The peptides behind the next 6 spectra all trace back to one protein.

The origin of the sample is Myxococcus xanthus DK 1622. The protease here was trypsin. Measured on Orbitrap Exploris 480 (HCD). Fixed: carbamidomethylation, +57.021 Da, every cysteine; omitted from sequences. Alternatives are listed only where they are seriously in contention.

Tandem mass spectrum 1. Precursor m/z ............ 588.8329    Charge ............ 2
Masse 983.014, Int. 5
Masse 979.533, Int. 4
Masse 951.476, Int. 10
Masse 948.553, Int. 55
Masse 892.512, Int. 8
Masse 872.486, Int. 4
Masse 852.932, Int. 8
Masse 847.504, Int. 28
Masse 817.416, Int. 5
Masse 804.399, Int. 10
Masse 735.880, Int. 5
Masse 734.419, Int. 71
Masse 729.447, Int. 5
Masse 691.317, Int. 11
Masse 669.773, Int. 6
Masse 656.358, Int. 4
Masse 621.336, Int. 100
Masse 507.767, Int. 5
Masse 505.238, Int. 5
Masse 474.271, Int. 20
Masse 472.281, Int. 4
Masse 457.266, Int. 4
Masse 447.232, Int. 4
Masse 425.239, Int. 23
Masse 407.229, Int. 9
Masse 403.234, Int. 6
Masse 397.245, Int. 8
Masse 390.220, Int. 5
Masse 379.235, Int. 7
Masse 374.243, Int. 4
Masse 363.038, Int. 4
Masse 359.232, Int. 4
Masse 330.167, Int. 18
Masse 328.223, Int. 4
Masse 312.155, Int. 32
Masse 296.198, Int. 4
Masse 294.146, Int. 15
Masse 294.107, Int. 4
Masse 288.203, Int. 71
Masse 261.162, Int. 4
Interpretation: EVTLLFADIR
How sure: confident, 99%
Alternative assignments: nothing close
Fragment ions: 288.20 -> y2 +IR | 403.23 -> y3 +D | 474.27 -> y4 +A | 621.34 -> y5 +F | 734.42 -> y6 +L | 847.50 -> y7 +L | 948.55 -> y8 +T | 330.17 -> b3 +EVT | 312.16 -> b3-H2O | 425.24 -> b4-H2O | 261.16 -> LF internal | 328.22 -> TLL internal | 374.24 -> LLF internal

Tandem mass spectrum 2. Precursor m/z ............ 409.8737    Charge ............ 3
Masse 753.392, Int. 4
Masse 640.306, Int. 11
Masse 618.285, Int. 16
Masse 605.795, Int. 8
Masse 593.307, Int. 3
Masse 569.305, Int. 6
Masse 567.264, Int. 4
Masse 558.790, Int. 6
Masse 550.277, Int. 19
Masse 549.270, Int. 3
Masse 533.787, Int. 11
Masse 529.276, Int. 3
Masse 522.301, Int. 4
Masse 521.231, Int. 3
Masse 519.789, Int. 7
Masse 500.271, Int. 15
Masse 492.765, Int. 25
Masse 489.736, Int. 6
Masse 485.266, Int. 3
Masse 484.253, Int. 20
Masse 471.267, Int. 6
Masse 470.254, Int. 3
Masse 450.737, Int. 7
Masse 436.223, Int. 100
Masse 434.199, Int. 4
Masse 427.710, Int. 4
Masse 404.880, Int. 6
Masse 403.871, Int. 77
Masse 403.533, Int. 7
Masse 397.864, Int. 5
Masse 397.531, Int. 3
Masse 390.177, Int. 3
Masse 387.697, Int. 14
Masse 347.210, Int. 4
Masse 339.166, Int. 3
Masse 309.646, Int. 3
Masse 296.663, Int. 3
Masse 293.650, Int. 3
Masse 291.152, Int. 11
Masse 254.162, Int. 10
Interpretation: QDLPRPSSDGR
How sure: confident, 99%
Alternative assignments: nothing close
Fragment ions: 434.20 -> y4 | 521.23 -> y5 +S | 618.29 -> y6 +P | 309.65 -> y6²⁺ | 387.70 -> y7²⁺ +R | 436.22 -> y8²⁺ +P | 291.15 -> y8³⁺ | 492.77 -> y9²⁺ +L | 550.28 -> y10²⁺ +D | 427.71 -> y8-NH3²⁺ | 484.25 -> y9-NH3²⁺ | 339.17 -> b3-H2O | 593.31 -> b5-NH3 | 296.66 -> b5-H2O²⁺ | 489.74 -> b9-H2O²⁺ | 403.87 -> prec-H2O³⁺ | 254.16 -> PR internal | 640.31 -> PRPSSD internal

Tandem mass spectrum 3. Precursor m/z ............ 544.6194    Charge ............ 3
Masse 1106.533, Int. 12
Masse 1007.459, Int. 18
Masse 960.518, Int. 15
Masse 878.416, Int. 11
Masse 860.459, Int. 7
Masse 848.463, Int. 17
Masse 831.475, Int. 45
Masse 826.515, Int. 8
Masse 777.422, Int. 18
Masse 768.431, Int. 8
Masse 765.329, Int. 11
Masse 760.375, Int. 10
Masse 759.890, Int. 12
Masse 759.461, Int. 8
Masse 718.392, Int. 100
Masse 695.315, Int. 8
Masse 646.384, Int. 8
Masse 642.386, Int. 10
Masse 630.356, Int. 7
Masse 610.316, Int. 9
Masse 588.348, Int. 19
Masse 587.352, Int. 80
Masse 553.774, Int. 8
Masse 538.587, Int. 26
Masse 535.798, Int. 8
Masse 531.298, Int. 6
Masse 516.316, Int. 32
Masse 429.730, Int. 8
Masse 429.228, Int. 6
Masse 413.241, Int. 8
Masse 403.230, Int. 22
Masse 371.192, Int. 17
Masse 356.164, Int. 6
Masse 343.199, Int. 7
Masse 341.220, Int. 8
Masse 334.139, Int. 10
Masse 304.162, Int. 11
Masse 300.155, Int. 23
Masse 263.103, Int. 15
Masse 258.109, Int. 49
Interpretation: LGEILVELGHCTYK
How sure: confident, 99%
Alternative assignments: nothing close
Fragment ions: 765.33 -> y6 | 878.42 -> y7 +L | 1007.46 -> y8 +E | 1106.53 -> y9 +V | 553.77 -> y9²⁺ | 610.32 -> y10²⁺ +L | 759.89 -> y13²⁺ +GEI | 300.16 -> b3 +LGE | 413.24 -> b4 +I | 531.30 -> b10²⁺
Likely interfering peptide: GAELMALVER, charge 2, m/z 544.79; its peaks: 258.11 -> b3 | 304.16 -> y2 | 371.19 -> b4 | 403.23 -> y3 | 516.32 -> y4 | 587.35 -> y5 | 718.39 -> y6 | 831.48 -> y7 | 960.52 -> y8

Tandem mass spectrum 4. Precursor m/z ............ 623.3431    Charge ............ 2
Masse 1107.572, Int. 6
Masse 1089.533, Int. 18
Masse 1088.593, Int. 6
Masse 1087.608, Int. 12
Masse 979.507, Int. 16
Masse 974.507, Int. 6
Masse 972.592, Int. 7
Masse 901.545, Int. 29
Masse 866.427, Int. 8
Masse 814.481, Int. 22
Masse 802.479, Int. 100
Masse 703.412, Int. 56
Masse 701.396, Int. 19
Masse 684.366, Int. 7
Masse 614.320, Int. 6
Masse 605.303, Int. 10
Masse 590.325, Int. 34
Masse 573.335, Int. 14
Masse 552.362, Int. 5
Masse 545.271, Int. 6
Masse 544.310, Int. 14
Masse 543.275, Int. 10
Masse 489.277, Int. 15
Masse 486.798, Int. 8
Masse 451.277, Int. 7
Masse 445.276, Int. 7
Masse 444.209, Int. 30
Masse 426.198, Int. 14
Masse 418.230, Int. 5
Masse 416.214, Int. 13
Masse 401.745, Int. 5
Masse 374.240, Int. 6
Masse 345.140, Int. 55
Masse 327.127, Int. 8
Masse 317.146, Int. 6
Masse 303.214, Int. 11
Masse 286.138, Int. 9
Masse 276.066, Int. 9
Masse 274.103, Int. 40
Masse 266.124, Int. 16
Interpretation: SADAVVLTGEKR
How sure: confident, 99%
Alternative assignments: nothing close
Fragment ions: 303.21 -> y2 +KR | 489.28 -> y4 +GE | 590.33 -> y5 +T | 703.41 -> y6 +L | 802.48 -> y7 +V | 401.75 -> y7²⁺ | 901.55 -> y8 +V | 451.28 -> y8²⁺ | 972.59 -> y9 +A | 486.80 -> y9²⁺ | 1087.61 -> y10 +D | 544.31 -> y10²⁺ | 274.10 -> b3 +SAD | 345.14 -> b4 +A | 444.21 -> b5 +V | 543.28 -> b6 +V | 327.13 -> b4-H2O | 426.20 -> b5-H2O | 317.15 -> a4 | 416.21 -> a5 | 286.14 -> DAV internal
Likely interfering peptide: SANCLQQANIK, charge 2, m/z 623.82; its peaks: 374.24 -> y3 | 445.28 -> y4 | 573.34 -> y5 | 701.40 -> y6 | 814.48 -> y7 | 974.51 -> y8

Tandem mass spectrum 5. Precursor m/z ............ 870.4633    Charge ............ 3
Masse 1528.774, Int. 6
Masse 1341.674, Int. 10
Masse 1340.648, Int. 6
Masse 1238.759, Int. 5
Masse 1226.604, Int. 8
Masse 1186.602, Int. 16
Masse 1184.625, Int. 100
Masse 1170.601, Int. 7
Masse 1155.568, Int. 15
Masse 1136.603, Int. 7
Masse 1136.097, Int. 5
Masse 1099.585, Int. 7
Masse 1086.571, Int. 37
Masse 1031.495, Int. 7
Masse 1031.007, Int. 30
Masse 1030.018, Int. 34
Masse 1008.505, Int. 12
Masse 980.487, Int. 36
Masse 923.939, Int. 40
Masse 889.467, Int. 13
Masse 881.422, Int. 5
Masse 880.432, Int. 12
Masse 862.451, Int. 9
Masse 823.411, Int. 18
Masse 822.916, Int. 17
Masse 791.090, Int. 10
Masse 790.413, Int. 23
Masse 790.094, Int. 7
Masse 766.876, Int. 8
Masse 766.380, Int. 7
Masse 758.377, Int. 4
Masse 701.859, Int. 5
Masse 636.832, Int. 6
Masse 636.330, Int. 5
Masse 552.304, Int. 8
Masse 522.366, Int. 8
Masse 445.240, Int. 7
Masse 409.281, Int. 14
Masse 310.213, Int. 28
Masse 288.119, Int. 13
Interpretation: LQPVIVLSDLEMPGLDGVELCRR
How sure: confident, 99%
Alternative assignments: nothing close
Fragment ions: 889.47 -> y7 | 445.24 -> y7²⁺ | 636.33 -> y11²⁺ | 701.86 -> y12²⁺ +M | 766.38 -> y13²⁺ +E | 822.92 -> y14²⁺ +L | 880.43 -> y15²⁺ +D | 923.94 -> y16²⁺ +S | 980.49 -> y17²⁺ +L | 1030.02 -> y18²⁺ +V | 1086.57 -> y19²⁺ +I | 1136.10 -> y20²⁺ +V | 1184.63 -> y21²⁺ +P | 1099.59 -> y9-H2O | 310.21 -> PVI internal | 409.28 -> PVIV internal | 522.37 -> PVIVL internal | 636.83 -> y11²⁺ M+1 | 766.88 -> y13²⁺ M+1 | 823.41 -> y14²⁺ M+1 | 1136.60 -> y20²⁺ M+1
Likely interfering peptide: SEALNAFGNDAVYIEK, charge 2, m/z 870.92; its peaks: 288.12 -> b3 | 552.30 -> y4 | 1008.51 -> y9 | 1155.57 -> y10 | 1226.60 -> y11 | 1340.65 -> y12

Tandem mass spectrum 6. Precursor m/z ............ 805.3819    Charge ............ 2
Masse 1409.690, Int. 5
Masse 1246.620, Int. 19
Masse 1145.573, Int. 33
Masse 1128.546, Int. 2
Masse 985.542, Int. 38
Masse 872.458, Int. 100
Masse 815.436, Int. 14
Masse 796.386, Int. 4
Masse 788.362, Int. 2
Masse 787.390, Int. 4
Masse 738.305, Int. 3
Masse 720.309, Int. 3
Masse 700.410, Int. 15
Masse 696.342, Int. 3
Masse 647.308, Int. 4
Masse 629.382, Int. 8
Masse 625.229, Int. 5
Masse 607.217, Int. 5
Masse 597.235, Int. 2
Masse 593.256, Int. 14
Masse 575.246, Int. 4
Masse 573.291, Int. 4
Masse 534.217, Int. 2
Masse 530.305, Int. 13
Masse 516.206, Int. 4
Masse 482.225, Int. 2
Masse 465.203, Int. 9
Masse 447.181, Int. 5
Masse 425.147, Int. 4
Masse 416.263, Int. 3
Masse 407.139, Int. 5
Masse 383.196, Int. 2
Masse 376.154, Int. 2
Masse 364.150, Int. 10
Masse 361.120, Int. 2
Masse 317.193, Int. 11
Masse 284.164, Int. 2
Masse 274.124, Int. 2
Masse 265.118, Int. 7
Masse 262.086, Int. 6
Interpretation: AEYTCIGDAVNVAAR
How sure: confident, 99%
Alternative assignments: nothing close
Fragment ions: 317.19 -> y3 +AAR | 416.26 -> y4 +V | 530.31 -> y5 +N | 700.41 -> y7 +AV | 815.44 -> y8 +D | 872.46 -> y9 +G | 985.54 -> y10 +I | 1145.57 -> y11 +C | 573.29 -> y11²⁺ | 1246.62 -> y12 +T | 1409.69 -> y13 +Y | 364.15 -> b3 +AEY | 465.20 -> b4 +T | 625.23 -> b5 +C | 738.31 -> b6 +I | 1128.55 -> y11-NH3 | 696.34 -> y13-H2O²⁺ | 607.22 -> b5-H2O | 720.31 -> b6-H2O | 597.24 -> a5 | 796.39 -> prec-H2O²⁺ | 262.09 -> TC internal | 265.12 -> YT internal | 274.12 -> CI internal | 407.14 -> YTC-H2O internal | 425.15 -> YTC internal

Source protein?
Response regulator/adenylate cyclase (MXAN_7396, Q1CVS0).

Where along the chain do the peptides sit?
LGEILVELGHCTYK (113-126), QDLPRPSSDGR (142-152), LQPVIVLSDLEMPGLDGVELCRR (195-217), SADAVVLTGEKR (297-308), EVTLLFADIR (309-318), AEYTCIGDAVNVAAR (435-449).

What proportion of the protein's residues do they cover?
17% of the protein: 85 of 497 residues.